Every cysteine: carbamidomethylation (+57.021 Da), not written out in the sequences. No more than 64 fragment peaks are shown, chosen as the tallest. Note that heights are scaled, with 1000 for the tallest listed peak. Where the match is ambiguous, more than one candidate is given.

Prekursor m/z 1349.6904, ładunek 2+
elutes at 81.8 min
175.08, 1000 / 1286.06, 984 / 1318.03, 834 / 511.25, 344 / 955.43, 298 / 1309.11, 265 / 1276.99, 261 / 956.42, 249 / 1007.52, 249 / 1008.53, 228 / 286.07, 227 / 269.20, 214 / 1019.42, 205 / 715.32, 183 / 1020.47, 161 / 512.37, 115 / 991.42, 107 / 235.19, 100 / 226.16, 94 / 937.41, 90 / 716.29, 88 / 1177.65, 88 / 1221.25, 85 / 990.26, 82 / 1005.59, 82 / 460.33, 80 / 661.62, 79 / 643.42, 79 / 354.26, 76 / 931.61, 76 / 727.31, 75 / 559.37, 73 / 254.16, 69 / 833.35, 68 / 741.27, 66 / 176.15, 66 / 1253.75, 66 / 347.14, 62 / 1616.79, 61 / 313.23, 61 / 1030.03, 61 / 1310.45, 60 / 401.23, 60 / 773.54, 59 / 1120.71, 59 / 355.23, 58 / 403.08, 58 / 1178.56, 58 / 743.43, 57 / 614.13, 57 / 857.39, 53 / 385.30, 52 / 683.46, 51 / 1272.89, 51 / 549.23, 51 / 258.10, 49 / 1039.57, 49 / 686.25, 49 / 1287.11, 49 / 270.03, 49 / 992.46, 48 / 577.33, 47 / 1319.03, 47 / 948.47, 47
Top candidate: ERPGVM(+15.99)FADM(+15.99)ELIGIPHTIVIGDR (50%); else ERPGVM(+15.99)FADM(+15.99)ELIGIPHTIVLGDR (50%)
Assigned peaks, taking the likeliest candidate: 175.08 (y1+), 347.14 (y3+), 460.33 (y4+), 559.37 (y5+), 773.54 (y7+), 1007.52 (y9+), 1120.71 (y10+), 1177.65 (y11+), 286.07 (b2+), 686.25 (b6+), 833.35 (b7+), 1019.42 (b9+), 269.20 (b2-NH3+), 258.10 (a2+), 511.25 (a5+), 991.42 (a9+), 1020.47 (b9+ isotope), 1178.56 (y11+ isotope)

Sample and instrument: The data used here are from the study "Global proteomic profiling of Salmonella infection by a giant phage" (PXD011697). Source species: Salmonella phage SPN3US. Sample details: material: cells; medium: M9CA medium with glucose. The protease used was trypsin. Source instrument: Orbitrap Fusion Lumos. Expect fragment mass errors of up to 0.5 m/z.